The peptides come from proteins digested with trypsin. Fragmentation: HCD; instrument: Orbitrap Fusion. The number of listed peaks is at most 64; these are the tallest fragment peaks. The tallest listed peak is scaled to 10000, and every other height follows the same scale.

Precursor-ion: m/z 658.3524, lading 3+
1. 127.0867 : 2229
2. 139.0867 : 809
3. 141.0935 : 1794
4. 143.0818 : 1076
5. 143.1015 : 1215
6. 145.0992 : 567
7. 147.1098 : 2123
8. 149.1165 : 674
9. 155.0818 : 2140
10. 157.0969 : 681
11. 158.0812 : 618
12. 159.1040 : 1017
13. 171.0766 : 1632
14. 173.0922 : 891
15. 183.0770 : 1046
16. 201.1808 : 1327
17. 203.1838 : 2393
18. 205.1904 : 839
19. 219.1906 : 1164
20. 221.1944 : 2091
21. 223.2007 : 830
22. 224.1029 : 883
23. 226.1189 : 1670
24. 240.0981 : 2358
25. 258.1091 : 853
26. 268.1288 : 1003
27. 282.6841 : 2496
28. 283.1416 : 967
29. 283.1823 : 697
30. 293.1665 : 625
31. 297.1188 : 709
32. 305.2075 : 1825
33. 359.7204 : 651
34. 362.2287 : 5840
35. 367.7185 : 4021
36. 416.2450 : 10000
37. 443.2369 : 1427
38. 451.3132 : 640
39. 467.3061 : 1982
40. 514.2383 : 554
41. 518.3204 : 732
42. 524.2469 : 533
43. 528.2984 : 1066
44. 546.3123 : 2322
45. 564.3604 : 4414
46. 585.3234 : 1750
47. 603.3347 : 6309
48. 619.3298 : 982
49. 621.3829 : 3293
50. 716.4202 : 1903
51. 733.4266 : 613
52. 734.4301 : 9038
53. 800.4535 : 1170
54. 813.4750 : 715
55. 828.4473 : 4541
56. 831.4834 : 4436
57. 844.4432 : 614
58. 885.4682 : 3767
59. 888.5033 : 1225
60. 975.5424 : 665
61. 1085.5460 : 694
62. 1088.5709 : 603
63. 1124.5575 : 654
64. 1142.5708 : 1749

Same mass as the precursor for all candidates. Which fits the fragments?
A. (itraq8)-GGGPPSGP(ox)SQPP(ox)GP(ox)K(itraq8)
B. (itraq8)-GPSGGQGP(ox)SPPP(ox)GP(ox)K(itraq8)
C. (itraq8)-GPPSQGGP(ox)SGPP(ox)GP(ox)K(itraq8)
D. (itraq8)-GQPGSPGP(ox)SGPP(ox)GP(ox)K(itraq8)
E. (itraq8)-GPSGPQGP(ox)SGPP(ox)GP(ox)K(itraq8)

Final answer: E, (itraq8)-GPSGPQGP(ox)SGPP(ox)GP(ox)K(itraq8).

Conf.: good
Fragment assignments: y1 = 451.31, y2 = 564.36, y2²⁺ = 282.68, y3 = 621.38, y4 = 734.43, y4²⁺ = 367.72, y5 = 831.48, y5²⁺ = 416.25, y6 = 888.50, y7 = 975.54, y8 = 1088.57, b1 = 362.23, b3 = 546.31, b4 = 603.33, b6 = 828.45, b7 = 885.47, b9 = 1085.55, b10 = 1142.57, y4-H2O = 716.42, b3-H2O = 528.30, b4-H2O = 585.32, b10-H2O = 1124.56, a3 = 518.32, a6 = 800.45, internal GP-CO = 127.09, internal GP(ox)-CO = 143.08, internal GP = 155.08, internal GP(ox) = 171.08, internal PQ = 226.12, internal GP(ox)S-H2O = 240.10, internal GP(ox)S = 258.11, internal GPP(ox) = 268.13